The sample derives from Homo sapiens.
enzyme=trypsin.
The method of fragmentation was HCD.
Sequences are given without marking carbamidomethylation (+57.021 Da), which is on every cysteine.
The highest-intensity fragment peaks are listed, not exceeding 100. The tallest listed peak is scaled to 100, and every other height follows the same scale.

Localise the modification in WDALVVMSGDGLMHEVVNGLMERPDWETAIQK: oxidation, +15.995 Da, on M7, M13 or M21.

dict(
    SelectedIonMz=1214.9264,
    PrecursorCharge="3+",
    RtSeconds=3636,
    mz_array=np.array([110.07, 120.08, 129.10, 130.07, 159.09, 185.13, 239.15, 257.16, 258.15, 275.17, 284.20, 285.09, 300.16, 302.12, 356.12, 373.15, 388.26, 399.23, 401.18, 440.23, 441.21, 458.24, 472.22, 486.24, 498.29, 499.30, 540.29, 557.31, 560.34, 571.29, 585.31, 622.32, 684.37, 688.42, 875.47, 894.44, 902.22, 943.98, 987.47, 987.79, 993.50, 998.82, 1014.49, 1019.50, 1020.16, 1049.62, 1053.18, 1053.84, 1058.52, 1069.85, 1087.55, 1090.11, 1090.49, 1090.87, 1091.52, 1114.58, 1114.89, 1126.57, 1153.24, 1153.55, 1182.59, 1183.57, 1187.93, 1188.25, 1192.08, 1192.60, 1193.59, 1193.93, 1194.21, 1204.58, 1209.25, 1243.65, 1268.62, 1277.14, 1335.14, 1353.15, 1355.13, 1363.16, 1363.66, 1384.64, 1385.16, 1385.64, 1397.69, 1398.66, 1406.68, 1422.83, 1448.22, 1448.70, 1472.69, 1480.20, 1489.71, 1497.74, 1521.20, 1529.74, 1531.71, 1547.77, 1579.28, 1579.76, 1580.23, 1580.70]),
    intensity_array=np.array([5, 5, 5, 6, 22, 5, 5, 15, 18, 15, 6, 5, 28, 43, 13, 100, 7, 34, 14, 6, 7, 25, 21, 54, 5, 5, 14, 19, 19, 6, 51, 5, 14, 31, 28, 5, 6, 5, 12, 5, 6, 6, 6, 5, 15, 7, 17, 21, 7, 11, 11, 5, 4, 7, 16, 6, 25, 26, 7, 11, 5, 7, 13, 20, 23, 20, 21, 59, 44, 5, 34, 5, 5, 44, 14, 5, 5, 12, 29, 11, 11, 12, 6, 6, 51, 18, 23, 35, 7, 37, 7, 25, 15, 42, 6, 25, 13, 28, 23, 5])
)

Site assignment: M7 (WDALVVM[Oxidation]SGDGLMHEVVNGLMERPDWETAIQK). y20^2+ at 1192.08, y22^2+ at 1277.14 and y25^2+ at 1406.68 can be matched with the modification on M7, but not with it on M13. The assignment to M7 agrees with y19^2+ at 1126.57, y22^2+ at 1277.14 and y25^2+ at 1406.68, while the assignment to M21 does not.

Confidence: 99%
Matched peaks:
m/z 110.07: imm. H
m/z 129.10: y1-H2O
m/z 159.09: imm. W
m/z 185.13: internal AL
m/z 257.16: y2-H2O
m/z 258.15: y2-NH3
m/z 275.17: y2
m/z 284.20: internal ALV
m/z 300.16: internal DAL
m/z 302.12: b2
m/z 373.15: b3
m/z 388.26: y3
m/z 399.23: internal DALV
m/z 458.24: a4
m/z 486.24: b4
m/z 557.31: a5
m/z 560.34: y5
m/z 585.31: b5
m/z 622.32: y10^2+
m/z 684.37: b6
m/z 875.47: y7
m/z 894.44: y15^2+
m/z 943.98: y16^2+
m/z 993.50: y17^2+
m/z 1087.55: y9
m/z 1090.49: b10
m/z 1090.87: y29^3+
m/z 1126.57: y19^2+
m/z 1183.57: y20-NH3^2+
m/z 1192.08: y20^2+
m/z 1193.59: precursor-CH4SO^3+
m/z 1193.93: precursor-CH4SO^3+ isotope
m/z 1209.25: precursor-NH3^3+
m/z 1243.65: y10
m/z 1268.62: y22-NH3^2+
m/z 1277.14: y22^2+
m/z 1363.16: y24^2+
m/z 1363.66: y24^2+ isotope
m/z 1384.64: b25^2+
m/z 1397.69: y25-H2O^2+
m/z 1406.68: y25^2+
m/z 1480.20: y26^2+
m/z 1497.74: y27-CH4SO^2+
m/z 1521.20: y27-NH3^2+
m/z 1529.74: y27^2+
m/z 1579.28: y28^2+